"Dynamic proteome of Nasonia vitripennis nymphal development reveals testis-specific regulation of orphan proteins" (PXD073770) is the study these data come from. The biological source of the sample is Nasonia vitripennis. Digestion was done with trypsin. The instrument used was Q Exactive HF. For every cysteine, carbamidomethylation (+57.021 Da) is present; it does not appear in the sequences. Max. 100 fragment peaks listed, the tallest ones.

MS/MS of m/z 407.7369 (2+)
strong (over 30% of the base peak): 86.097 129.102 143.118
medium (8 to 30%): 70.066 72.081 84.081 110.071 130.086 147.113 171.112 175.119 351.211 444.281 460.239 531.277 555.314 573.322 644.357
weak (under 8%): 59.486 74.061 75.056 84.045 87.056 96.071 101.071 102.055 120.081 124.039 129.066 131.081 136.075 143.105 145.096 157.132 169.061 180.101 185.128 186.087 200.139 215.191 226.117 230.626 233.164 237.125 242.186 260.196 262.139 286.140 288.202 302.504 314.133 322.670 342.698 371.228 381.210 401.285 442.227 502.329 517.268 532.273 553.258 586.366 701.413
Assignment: AVIAPTDK
Posterior probability: 98%
Mods: none
Molecular formula: C36H63N9O12
Theoretical neutral mass: 813.4596 Da
Precursor mass error: -0.5 ppm
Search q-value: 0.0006
Protein match: Prefoldin subunit 3 (100117571, A0A7M7LIS5)
Residues: 114-121
Taxon: Nasonia vitripennis
Neutral mass: 813.459 Da
Explained peaks:
y1-H2O: 129.102
imm(L/I): 86.097
a2: 143.118
y4: 460.239
imm(K-NH3): 84.081
y1: 147.113
b2: 171.112
imm(V): 72.081
y1-NH3: 130.086
y5: 531.277
imm(P): 70.066
y6: 644.357
int. IA-CO: 157.132
int. IA: 185.128
y4-H2O: 442.227
int. PTD: 314.133
imm(T): 74.061
y2: 262.139
y4++: 230.626
Probably mixed in: LKEPSLK [z=2] - b2 242.186, y2 260.196, b3 371.228, y4 444.281, b5 555.314, y5 573.322, y6 701.413